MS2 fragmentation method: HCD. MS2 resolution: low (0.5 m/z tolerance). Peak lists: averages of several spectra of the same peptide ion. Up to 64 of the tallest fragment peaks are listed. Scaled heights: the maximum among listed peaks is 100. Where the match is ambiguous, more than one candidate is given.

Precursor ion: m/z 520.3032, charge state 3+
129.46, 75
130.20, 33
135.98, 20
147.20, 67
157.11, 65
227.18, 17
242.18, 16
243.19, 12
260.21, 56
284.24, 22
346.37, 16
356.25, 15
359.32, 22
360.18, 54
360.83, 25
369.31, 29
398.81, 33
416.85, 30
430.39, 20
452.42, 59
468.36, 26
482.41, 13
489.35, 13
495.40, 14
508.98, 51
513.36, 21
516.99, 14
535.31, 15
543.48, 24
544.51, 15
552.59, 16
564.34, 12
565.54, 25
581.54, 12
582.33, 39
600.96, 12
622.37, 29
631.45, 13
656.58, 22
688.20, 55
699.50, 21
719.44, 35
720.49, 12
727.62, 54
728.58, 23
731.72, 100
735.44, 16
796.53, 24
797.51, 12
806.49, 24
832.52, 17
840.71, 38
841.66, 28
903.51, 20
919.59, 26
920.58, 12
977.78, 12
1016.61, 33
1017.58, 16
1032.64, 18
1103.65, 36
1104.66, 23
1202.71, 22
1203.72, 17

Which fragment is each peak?
147.20 = y1+ +K | 260.21 = y2+ +L | 359.32 = y3+ +V | 430.39 = y4+ +A | 543.48 = y5+ +L | 656.58 = y6+ +I | 727.62 = y7+ +A | 840.71 = y8+ +L | 977.78 = y9+ +H | 489.35 = y9++ | 688.20 = y14++ | 731.72 = y15++ +S | 242.18 = b3+ +PSG | 356.25 = b5+ +GG | 582.33 = b7+ +PE | 719.44 = b8+ +H | 360.18 = b8++ | 832.52 = b9+ +L | 416.85 = b9++ | 903.51 = b10+ +A | 452.42 = b10++ | 1016.61 = b11+ +I | 508.98 = b11++ | 565.54 = b12++ +L | 600.96 = b13++ +A | 130.20 = y1-NH3+ | 564.34 = b7-H2O+ | 157.11 = a2+ | 720.49 = b8+ iso1 | 728.58 = y7+ iso1 | 1017.58 = b11+ iso1

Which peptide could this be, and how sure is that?
* PSGGGPEHLAILAVLK (0.99)

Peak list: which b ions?
b3, b5, b7, b8, b9, b10, b11, b12 and b13.

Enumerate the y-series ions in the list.
y1, y2, y3, y4, y5, y6, y7, y8, y9, y14 and y15.

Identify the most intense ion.
m/z 731.72: y15++, the last 15 residues (SGGGPEHLAILAVLK), charge 2+.